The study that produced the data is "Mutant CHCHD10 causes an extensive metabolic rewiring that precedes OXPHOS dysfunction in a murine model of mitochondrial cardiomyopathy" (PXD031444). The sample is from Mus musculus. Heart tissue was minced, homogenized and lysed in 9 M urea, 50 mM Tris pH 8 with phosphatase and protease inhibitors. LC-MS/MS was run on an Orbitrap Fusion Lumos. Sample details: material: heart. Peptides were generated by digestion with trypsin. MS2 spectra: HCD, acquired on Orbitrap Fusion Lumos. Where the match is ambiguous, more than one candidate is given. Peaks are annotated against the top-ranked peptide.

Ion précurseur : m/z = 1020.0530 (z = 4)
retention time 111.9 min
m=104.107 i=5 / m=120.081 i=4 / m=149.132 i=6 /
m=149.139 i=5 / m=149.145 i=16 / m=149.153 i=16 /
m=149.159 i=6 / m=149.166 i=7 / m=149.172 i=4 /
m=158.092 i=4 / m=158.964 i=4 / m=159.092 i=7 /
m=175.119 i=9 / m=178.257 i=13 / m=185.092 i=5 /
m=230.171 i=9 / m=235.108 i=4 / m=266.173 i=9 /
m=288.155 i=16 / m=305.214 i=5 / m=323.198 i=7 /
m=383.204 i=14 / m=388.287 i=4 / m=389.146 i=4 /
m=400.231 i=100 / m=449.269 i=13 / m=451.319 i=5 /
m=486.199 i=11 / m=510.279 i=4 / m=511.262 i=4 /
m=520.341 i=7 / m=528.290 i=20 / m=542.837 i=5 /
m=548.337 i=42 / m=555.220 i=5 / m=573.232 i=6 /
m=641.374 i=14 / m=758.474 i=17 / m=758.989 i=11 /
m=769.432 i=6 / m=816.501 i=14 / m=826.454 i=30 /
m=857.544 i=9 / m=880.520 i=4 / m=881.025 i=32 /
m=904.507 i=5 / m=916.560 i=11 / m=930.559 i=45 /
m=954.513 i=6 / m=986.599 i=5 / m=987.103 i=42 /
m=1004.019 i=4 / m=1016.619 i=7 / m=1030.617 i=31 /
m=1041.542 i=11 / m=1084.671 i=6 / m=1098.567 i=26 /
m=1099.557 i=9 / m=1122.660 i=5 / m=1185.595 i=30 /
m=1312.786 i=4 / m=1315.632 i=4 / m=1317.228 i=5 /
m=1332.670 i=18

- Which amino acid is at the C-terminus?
  Arginine, symbol R.

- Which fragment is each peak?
  immonium F at 120.08 | y1-NH3 at 158.09 | immonium W at 159.09 | y1 at 175.12 | internal-SP at 185.09 | internal-FS at 235.11 | intact tag at 305.21 | y4-NH3 at 383.20 | internal-SWD at 389.15 | y4 at 400.23 | b2 at 449.27 | internal-PSWD at 486.20 | y5-NH3 at 511.26 | a3 at 520.34 | y5 at 528.29 | b3 at 548.34 | internal-PSWDS at 573.23 | y6 at 641.37 | b5 at 758.47 | b9++ at 758.99 | y7 at 769.43 | b10++ at 816.50 | y8 at 826.45 | b6 at 857.54 | b11++ at 881.03 | b12++ at 930.56 | y9 at 954.51 | b13++ at 987.10 | b14++ at 1030.62 | y10 at 1041.54 | b8 at 1084.67 | y11 at 1098.57 | b16++ at 1122.66 | y12 at 1185.60 | y13-NH3 at 1315.63 | y13 at 1332.67

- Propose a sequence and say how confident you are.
  * [+304.2071]-GSVPIVNLK[+304.2071]DEVLSPSWDSLFSGSQGQLQPGAR [99%]

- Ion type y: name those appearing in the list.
  y1, y4, y5, y6, y7, y8, y9, y10, y11, y12 and y13.

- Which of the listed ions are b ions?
  b2, b3, b5, b6, b8, b9, b10, b11, b12, b13, b14 and b16.

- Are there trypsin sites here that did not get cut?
  Missed after K9; count 1.

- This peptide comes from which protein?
  Collagen alpha-1(XVIII) chain (Col18a1, P39061), residues 1657 to 1689.